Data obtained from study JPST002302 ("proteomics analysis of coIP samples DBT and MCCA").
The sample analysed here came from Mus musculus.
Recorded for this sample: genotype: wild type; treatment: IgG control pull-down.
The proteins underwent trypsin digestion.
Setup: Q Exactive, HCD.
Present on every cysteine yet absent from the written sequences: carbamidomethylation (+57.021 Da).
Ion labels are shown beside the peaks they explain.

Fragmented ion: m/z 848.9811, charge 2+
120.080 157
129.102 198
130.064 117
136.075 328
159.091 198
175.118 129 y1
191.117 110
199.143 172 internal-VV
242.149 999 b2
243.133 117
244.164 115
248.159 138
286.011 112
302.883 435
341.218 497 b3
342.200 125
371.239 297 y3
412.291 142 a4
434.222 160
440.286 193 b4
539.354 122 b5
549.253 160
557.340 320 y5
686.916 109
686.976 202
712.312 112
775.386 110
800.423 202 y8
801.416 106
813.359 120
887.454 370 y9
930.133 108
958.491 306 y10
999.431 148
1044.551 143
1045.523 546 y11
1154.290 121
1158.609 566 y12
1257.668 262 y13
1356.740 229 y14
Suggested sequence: IQVVVLSASGAN[+0.9840]SVPVR
Est. probability: 0.95
Runners-up: none
Modified residues: deamidation on N12
Chemical formula: C74H129N21O24
Precursor error: -2.5 ppm
Share of listed intensity explained: 59%
Taxon: Mus musculus
Neutral mass: 1695.948 Da
Order taken from the database: I1-Q2, G10-N12, S13-V14, P15-V16